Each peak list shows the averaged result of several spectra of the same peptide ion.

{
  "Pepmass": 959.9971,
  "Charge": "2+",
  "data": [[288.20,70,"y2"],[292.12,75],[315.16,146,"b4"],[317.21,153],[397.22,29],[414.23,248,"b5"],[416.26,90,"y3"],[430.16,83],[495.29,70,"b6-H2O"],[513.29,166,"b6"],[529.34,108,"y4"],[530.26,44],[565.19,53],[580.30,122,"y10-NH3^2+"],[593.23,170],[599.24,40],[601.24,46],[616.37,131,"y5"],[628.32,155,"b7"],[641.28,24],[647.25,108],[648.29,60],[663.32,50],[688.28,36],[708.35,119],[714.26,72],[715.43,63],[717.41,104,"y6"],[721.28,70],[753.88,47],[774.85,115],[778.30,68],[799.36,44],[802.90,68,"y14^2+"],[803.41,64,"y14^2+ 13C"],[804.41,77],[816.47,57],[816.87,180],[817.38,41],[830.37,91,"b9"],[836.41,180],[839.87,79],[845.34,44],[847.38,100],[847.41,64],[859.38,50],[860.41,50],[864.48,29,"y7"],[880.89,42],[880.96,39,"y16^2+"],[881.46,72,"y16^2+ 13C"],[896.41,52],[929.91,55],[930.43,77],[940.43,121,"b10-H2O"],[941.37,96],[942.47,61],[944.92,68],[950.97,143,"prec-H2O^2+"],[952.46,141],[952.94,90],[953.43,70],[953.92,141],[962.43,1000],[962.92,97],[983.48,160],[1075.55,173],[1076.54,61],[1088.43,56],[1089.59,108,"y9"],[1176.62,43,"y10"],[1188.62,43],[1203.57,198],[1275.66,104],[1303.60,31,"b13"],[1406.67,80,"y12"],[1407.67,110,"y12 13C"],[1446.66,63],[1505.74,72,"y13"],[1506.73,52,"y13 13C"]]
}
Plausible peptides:
1) SAGVVVDDSQPFTSIQLR	99%
Chemical formula: C83H135N23O29 | Order not fixed by the main ion series: S1-A2, G3-V4, Q10-P11, L17-R18

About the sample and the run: The sample was obtained from Zea mays. For these spectra the fragmentation method was CID.